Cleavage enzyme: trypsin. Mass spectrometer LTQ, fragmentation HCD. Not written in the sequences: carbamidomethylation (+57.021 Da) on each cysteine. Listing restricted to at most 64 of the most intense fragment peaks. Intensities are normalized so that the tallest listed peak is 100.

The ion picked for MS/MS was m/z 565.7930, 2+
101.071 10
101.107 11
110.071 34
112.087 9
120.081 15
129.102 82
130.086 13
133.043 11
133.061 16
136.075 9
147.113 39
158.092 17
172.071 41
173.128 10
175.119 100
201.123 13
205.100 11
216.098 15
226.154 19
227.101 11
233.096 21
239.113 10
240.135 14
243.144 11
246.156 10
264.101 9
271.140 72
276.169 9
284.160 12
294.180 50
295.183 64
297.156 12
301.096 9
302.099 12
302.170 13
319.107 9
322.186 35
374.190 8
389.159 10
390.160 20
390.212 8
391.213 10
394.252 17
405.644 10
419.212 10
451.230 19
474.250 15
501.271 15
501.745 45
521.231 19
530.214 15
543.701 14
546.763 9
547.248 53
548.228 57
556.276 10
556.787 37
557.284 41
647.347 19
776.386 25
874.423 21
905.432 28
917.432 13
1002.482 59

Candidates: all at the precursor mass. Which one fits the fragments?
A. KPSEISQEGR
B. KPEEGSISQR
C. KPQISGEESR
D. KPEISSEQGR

B, namely KPEEGSISQR. The number of matched b and y ions is 5 for A, 8 for B, 5 for C and 6 for D.

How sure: 99%
Peak annotations:
101.071	Q immonium
101.107	a1
112.087	R-NH3 immonium
158.092	y1-NH3
175.119	y1
226.154	b2
390.212	y3
501.745	y9++
556.787	precursor-H2O++
557.284	precursor-NH3++
647.347	y6
776.386	y7
905.432	y8
1002.482	y9